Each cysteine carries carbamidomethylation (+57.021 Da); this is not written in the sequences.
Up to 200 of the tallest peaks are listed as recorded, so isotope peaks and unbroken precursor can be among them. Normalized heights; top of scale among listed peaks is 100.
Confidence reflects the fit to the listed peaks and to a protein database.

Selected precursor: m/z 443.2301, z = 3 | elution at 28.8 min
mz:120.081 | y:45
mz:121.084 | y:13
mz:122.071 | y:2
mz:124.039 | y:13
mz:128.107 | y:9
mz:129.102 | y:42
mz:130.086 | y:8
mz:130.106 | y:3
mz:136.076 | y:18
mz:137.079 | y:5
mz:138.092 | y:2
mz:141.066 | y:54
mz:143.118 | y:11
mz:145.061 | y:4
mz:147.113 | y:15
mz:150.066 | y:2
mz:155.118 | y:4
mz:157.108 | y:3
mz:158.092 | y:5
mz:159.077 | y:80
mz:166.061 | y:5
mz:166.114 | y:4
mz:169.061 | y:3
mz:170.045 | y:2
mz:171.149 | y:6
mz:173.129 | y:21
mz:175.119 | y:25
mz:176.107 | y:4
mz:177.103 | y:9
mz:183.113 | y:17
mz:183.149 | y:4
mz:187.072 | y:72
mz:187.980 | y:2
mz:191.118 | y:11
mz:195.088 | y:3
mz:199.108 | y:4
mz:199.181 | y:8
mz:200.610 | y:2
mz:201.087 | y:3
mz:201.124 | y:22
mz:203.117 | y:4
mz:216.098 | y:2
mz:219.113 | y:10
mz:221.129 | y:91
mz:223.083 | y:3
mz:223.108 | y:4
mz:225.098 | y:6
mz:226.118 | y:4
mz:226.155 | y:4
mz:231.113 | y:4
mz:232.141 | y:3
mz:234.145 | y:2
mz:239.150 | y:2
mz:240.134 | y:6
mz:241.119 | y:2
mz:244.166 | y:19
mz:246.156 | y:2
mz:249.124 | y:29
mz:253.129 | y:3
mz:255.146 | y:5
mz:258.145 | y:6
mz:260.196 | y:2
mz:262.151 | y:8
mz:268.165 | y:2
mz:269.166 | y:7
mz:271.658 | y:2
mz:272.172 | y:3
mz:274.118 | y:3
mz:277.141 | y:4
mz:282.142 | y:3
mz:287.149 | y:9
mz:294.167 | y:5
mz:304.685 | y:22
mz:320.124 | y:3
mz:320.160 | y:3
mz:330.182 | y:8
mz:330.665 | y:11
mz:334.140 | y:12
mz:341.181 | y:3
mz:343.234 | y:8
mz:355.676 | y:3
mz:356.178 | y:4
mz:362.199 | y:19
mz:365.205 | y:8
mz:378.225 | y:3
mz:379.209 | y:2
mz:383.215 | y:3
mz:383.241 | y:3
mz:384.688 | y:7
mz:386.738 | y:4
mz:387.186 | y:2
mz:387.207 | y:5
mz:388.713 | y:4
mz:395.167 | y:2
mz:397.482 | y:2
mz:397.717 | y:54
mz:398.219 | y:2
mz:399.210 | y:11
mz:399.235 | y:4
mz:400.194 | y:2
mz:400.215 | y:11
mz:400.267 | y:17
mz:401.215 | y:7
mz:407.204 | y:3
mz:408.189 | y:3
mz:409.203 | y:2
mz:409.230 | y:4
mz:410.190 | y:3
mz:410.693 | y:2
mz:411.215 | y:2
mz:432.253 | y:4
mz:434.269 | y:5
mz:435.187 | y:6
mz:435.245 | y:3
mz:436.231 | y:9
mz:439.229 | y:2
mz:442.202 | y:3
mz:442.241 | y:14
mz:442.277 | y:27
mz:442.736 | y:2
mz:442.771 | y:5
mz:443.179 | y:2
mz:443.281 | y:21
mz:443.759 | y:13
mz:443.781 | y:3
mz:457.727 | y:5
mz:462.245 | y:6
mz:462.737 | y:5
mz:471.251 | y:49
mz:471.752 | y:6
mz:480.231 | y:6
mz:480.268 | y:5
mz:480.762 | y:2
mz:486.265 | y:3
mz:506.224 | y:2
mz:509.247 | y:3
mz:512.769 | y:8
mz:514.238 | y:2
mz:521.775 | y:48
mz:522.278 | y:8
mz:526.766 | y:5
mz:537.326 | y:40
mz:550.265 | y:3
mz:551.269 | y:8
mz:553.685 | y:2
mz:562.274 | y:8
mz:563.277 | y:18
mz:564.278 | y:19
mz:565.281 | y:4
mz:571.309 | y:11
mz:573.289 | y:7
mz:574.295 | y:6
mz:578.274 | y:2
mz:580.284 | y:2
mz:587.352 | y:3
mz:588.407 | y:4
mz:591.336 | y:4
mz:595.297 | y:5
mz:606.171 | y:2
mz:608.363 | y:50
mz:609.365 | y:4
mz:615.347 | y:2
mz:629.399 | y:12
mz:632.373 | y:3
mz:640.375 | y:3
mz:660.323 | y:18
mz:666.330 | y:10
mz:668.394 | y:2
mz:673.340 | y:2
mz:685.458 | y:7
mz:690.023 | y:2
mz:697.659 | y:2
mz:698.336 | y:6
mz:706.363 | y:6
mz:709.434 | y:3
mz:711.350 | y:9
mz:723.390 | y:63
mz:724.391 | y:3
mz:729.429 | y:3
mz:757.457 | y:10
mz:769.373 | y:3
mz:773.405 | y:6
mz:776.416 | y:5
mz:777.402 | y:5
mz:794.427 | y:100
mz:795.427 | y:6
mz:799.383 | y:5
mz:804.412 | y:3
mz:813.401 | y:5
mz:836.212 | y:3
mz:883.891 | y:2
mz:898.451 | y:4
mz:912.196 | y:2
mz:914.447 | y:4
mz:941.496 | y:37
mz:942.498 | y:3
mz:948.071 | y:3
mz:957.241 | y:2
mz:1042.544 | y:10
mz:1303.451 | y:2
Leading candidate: GEVTFADAHRPK (0.99)
PTMs: none | Formula: C58H90N18O18 | Intensity explained: 60% | Source protein: Serine/arginine-rich splicing factor 5 (SRSF5, Q13243) | Position in protein: 132-143 | Organism: Homo sapiens
Ion assignments: [(147.113, "y1"), (244.166, "y2"), (400.267, "y3"), (537.326, "y4"), (269.166, "y4^2"), (608.363, "y5"), (304.685, "y5^2"), (723.390, "y6"), (362.199, "y6^2"), (794.427, "y7"), (397.717, "y7^2"), (941.496, "y8"), (471.251, "y8^2"), (1042.544, "y9"), (521.775, "y9^2"), (571.309, "y10^2"), (187.072, "b2"), (387.186, "b4"), (129.102, "y1-18"), (130.086, "y1-17"), (226.155, "y2-18"), (383.241, "y3-17"), (591.336, "y5-17"), (706.363, "y6-17"), (776.416, "y7-18"), (777.402, "y7-17"), (388.713, "y7-18^2"), (462.245, "y8-18^2"), (462.737, "y8-17^2"), (512.769, "y9-18^2"), (169.061, "b2-18"), (159.077, "a2"), (258.145, "a3"), (173.129, "internal VT-28"), (183.113, "internal VT-18"), (191.118, "internal FA-28"), (201.124, "internal VT"), (219.113, "internal FA"), (221.129, "internal TF-28"), (231.113, "internal TF-18"), (249.124, "internal TF"), (294.167, "internal HR"), (320.160, "internal TFA"), (334.140, "internal FAD"), (365.205, "internal AHR"), (395.167, "internal ADAH"), (435.187, "internal TFAD"), (480.231, "internal DAHR"), (120.081, "imm F"), (121.084, "imm F 13C"), (130.106, "y1-18 13C"), (398.219, "y7^2 13C"), (471.752, "y8^2 13C"), (522.278, "y9^2 13C"), (609.365, "y5 13C"), (724.391, "y6 13C"), (795.427, "y7 13C"), (942.498, "y8 13C")]

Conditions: Taxon: Homo sapiens. Sample details: clinical group: histologically normal; time: fetal; material: gut; extract: basic reversed-phase peptide fractionation; method: basic reversed-phase fractionation, LTQ Orbitrap Elite; fraction: 17. MS2 fragmentation method: HCD.